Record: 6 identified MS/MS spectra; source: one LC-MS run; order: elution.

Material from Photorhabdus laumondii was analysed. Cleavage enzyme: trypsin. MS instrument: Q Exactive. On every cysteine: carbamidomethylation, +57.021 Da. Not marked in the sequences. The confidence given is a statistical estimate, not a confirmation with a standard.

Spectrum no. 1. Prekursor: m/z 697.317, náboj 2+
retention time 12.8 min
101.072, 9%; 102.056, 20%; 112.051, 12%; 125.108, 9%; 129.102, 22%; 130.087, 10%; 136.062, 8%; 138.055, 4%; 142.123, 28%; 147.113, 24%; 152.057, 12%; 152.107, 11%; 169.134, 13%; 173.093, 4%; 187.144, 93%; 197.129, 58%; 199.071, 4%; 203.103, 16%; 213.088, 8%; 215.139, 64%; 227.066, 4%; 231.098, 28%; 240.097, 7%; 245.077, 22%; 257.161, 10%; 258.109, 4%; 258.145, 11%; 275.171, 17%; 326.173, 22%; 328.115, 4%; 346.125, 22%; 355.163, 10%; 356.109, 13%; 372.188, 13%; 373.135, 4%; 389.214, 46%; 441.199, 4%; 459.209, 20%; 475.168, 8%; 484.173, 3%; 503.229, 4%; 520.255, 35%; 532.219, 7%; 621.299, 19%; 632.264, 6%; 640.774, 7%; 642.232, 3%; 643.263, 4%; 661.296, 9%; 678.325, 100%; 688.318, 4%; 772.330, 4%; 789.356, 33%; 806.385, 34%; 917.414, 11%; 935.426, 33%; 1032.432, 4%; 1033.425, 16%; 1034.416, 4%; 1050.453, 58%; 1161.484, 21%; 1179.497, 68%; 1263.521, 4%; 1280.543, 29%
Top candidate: LTEDEQGTMNQK, 99%
Calculated mass: 1392.6191 Da; Cleavages seen: 11 of 11; Neutral mass: 1392.619 Da
Matched peaks: 147.113 is y1 +K | 275.171 is y2 +Q | 389.214 is y3 +N | 520.255 is y4 +M | 621.299 is y5 +T | 678.325 is y6 +G | 806.385 is y7 +Q | 935.426 is y8 +E | 1050.453 is y9 +D | 1179.497 is y10 +E | 1280.543 is y11 +T | 640.774 is y11 2+ | 215.139 is b2 +LT | 459.209 is b4 +ED | 129.102 is y1-H2O | 130.087 is y1-NH3 | 257.161 is y2-H2O | 258.145 is y2-NH3 | 372.188 is y3-NH3 | 503.229 is y4-NH3 | 661.296 is y6-NH3 | 789.356 is y7-NH3 | 917.414 is y8-H2O | 1033.425 is y9-NH3 | 1161.484 is y10-H2O | 1263.521 is y11-NH3 | 632.264 is y11-NH3 2+ | 197.129 is b2-H2O | 326.173 is b3-H2O | 441.199 is b4-H2O | 187.144 is a2 | 688.318 is precursor-H2O 2+ | 203.103 is internal TE-CO | 213.088 is internal TE-H2O | 227.066 is internal ED-H2O | 231.098 is internal TE | 240.097 is internal EQ-H2O | 245.077 is internal ED | 258.109 is internal EQ | 328.115 is internal TED-H2O | 346.125 is internal TED | 373.135 is internal DEQ | 475.168 is internal TEDE | 101.072 is immonium Q | 102.056 is immonium E | 1034.416 is y9-NH3 iso1

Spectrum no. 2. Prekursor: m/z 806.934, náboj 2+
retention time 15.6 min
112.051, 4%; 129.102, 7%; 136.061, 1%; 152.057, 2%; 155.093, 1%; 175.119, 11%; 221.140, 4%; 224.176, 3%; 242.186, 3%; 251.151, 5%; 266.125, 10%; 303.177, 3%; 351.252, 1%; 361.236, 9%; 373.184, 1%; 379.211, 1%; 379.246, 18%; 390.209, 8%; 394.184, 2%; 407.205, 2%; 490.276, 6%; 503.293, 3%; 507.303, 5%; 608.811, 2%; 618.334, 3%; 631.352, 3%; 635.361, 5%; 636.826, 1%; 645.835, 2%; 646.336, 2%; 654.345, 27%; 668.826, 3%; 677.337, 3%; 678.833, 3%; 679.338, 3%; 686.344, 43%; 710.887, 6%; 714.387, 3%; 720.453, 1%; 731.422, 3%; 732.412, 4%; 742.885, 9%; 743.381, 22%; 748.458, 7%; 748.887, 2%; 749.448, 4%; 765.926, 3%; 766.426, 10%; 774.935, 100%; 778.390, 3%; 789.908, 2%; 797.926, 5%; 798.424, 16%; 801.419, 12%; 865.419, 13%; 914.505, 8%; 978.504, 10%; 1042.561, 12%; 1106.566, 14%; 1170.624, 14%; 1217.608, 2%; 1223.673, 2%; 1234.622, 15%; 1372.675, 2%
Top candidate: KLHQQISM[+15.9949]QLSQR, 99%
Calculated mass: 1611.8515 Da; Cleavages seen: 12 of 12; Neutral mass: 1611.853 Da
Matched peaks: 175.119 is y1 +R | 303.177 is y2 +Q | 390.209 is y3 +S | 503.293 is y4 +L | 631.352 is y5 +Q | 778.390 is y6 +M[+15.9949] | 865.419 is y7 +S | 978.504 is y8 +I | 1106.566 is y9 +Q | 1234.622 is y10 +Q | 686.344 is y11 2+ +H | 742.885 is y12 2+ +L | 242.186 is b2 +KL | 379.246 is b3 +H | 507.303 is b4 +Q | 635.361 is b5 +Q | 373.184 is y3-NH3 | 714.387 is y6-CH4SO | 801.419 is y7-CH4SO | 914.505 is y8-CH4SO | 1042.561 is y9-CH4SO | 1170.624 is y10-CH4SO | 608.811 is y10-H2O 2+ | 654.345 is y11-CH4SO 2+ | 677.337 is y11-H2O 2+ | 710.887 is y12-CH4SO 2+ | 224.176 is b2-H2O | 361.236 is b3-H2O | 490.276 is b4-NH3 | 618.334 is b5-NH3 | 731.422 is b6-NH3 | 351.252 is a3 | 774.935 is precursor-CH4SO 2+ | 797.926 is precursor-H2O 2+ | 798.424 is precursor-NH3 2+ | 251.151 is internal LH | 266.125 is internal HQ | 379.211 is internal LHQ | 394.184 is internal HQQ

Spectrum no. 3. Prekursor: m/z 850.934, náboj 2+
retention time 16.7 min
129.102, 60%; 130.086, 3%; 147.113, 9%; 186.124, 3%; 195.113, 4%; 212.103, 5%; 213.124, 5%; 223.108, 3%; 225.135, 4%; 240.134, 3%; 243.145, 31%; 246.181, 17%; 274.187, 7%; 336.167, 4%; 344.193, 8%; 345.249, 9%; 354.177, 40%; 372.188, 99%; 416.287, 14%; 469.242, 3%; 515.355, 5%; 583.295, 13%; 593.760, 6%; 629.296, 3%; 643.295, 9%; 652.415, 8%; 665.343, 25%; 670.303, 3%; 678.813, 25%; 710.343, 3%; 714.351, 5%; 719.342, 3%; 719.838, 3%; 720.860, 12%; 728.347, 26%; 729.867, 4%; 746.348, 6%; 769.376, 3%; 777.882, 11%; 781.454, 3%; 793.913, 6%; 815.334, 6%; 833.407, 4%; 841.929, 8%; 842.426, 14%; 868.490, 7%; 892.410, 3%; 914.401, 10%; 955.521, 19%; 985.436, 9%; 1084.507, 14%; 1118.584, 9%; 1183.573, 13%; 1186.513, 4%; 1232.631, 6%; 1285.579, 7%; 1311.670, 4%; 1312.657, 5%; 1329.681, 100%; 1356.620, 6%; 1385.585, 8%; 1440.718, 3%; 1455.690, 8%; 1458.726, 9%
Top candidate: GGKEPNYSSEHVAVVK, 99%
Calculated mass: 1699.8529 Da; Cleavages seen: 14 of 15; Neutral mass: 1699.853 Da
Matched peaks: 147.113 is y1 +K | 246.181 is y2 +V | 345.249 is y3 +V | 416.287 is y4 +A | 515.355 is y5 +V | 652.415 is y6 +H | 781.454 is y7 +E | 868.490 is y8 +S | 955.521 is y9 +S | 1118.584 is y10 +Y | 1232.631 is y11 +N | 1329.681 is y12 +P | 665.343 is y12 2+ | 1458.726 is y13 +E | 729.867 is y13 2+ | 793.913 is y14 2+ +K | 243.145 is b3 +GGK | 372.188 is b4 +E | 469.242 is b5 +P | 746.348 is b7 +NY | 1186.513 is b11 | 593.760 is b11 2+ | 1285.579 is b12 +V | 643.295 is b12 2+ | 1356.620 is b13 +A | 678.813 is b13 2+ | 1455.690 is b14 +V | 728.347 is b14 2+ | 777.882 is b15 2+ +V | 129.102 is y1-H2O | 130.086 is y1-NH3 | 1311.670 is y12-H2O | 1312.657 is y12-NH3 | 1440.718 is y13-H2O | 720.860 is y13-H2O 2+ | 225.135 is b3-H2O | 354.177 is b4-H2O | 670.303 is b13-NH3 2+ | 719.342 is b14-H2O 2+ | 719.838 is b14-NH3 2+ | 344.193 is a4 | 841.929 is precursor-H2O 2+ | 842.426 is precursor-NH3 2+ | 186.124 is internal GK | 212.103 is internal PN

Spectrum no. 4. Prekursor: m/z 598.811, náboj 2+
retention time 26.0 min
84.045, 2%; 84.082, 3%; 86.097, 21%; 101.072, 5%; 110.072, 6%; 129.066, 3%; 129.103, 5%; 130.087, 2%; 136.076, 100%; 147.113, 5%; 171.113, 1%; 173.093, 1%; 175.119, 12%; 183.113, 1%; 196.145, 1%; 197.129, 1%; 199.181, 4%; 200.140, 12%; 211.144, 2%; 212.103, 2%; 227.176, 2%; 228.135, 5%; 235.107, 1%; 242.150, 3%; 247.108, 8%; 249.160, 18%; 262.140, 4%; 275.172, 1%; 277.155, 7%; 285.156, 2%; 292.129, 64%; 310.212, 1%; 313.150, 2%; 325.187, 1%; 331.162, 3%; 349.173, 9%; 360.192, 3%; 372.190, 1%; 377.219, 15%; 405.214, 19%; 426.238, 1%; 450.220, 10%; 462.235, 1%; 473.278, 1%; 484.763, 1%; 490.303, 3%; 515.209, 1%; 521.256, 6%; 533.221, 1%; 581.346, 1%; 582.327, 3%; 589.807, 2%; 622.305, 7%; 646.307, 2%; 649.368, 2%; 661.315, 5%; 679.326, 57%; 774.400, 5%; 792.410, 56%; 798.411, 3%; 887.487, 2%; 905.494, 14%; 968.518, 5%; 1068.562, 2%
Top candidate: GAYIIGTATSDK, 99%
Calculated mass: 1195.6085 Da; Cleavages seen: 10 of 11; Neutral mass: 1195.607 Da
Matched peaks: 147.113 is y1 +K | 262.140 is y2 +D | 349.173 is y3 +S | 450.220 is y4 +T | 521.256 is y5 +A | 622.305 is y6 +T | 679.326 is y7 +G | 792.410 is y8 +I | 905.494 is y9 +I | 1068.562 is y10 +Y | 129.066 is b2 +GA | 292.129 is b3 +Y | 405.214 is b4 +I | 129.103 is y1-H2O | 130.087 is y1-NH3 | 331.162 is y3-H2O | 661.315 is y7-H2O | 774.400 is y8-H2O | 887.487 is y9-H2O | 101.072 is a2 | 377.219 is a4 | 589.807 is precursor-H2O 2+ | 171.113 is internal IG | 173.093 is internal TA | 199.181 is internal II-CO | 227.176 is internal II | 235.107 is internal AY | 249.160 is internal YI-CO | 277.155 is internal YI | 84.082 is immonium K-NH3 | 86.097 is immonium L/I | 136.076 is immonium Y

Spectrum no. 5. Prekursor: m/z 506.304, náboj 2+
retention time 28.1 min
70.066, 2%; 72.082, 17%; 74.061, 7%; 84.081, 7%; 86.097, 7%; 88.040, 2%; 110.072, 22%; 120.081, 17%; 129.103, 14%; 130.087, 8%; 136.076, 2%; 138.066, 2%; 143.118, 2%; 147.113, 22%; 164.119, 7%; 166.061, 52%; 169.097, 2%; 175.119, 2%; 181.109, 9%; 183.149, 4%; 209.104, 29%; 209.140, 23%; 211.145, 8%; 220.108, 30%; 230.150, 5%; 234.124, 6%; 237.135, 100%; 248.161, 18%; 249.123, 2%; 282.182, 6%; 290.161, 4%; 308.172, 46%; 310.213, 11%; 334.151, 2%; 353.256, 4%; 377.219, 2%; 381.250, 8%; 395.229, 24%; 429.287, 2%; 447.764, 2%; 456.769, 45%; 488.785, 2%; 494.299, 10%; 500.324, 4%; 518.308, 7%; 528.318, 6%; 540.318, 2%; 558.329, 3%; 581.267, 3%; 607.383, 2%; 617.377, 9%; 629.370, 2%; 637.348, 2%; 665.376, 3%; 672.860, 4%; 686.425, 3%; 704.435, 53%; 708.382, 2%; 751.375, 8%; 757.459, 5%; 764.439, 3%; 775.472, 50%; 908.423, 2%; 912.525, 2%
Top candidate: VHAPLVFTK, 99%
Calculated mass: 1010.5913 Da; Cleavages seen: 8 of 8; Neutral mass: 1010.593 Da
Matched peaks: 147.113 is y1 +K | 248.161 is y2 +T | 395.229 is y3 +F | 494.299 is y4 +V | 607.383 is y5 +L | 704.435 is y6 +P | 775.472 is y7 +A | 912.525 is y8 +H | 456.769 is y8 2+ | 237.135 is b2 +VH | 308.172 is b3 +A | 518.308 is b5 +PL | 617.377 is b6 +V | 764.439 is b7 +F | 129.103 is y1-H2O | 130.087 is y1-NH3 | 230.150 is y2-H2O | 377.219 is y3-H2O | 686.425 is y6-H2O | 757.459 is y7-H2O | 447.764 is y8-H2O 2+ | 290.161 is b3-H2O | 209.140 is a2 | 169.097 is internal AP | 181.109 is internal HA-CO | 183.149 is internal PL-CO | 209.104 is internal HA | 211.145 is internal PL | 249.123 is internal FT | 282.182 is internal APL | 310.213 is internal PLV | 381.250 is internal APLV | 558.329 is internal PLVFT | 70.066 is immonium P | 72.082 is immonium V | 74.061 is immonium T | 84.081 is immonium K-NH3 | 86.097 is immonium L/I | 110.072 is immonium H | 120.081 is immonium F

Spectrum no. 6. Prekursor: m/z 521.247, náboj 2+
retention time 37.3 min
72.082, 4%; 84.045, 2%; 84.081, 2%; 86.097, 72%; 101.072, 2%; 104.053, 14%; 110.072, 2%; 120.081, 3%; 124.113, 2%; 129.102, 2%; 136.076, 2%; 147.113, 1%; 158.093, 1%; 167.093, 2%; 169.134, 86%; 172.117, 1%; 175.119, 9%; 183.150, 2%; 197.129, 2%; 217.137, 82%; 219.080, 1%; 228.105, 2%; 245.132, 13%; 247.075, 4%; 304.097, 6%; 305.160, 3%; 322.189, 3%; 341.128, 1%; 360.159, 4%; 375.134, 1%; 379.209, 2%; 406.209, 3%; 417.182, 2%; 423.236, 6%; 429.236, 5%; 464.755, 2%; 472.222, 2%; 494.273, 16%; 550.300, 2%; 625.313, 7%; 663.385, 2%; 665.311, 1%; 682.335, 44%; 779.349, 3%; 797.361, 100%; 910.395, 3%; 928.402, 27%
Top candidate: LMDGMATFR, 99%
Calculated mass: 1040.4783 Da; Cleavages seen: 8 of 8; Neutral mass: 1040.479 Da
Matched peaks: 175.119 is y1 +R | 322.189 is y2 +F | 423.236 is y3 +T | 494.273 is y4 +A | 625.313 is y5 +M | 682.335 is y6 +G | 797.361 is y7 +D | 928.402 is y8 +M | 245.132 is b2 +LM | 360.159 is b3 +D | 417.182 is b4 +G | 158.093 is y1-NH3 | 305.160 is y2-NH3 | 406.209 is y3-NH3 | 665.311 is y6-NH3 | 779.349 is y7-H2O | 910.395 is y8-H2O | 217.137 is a2 | 219.080 is internal MD-CO | 247.075 is internal MD | 304.097 is internal MDG | 375.134 is internal DGMA | 86.097 is immonium L/I | 104.053 is immonium M | 120.081 is immonium F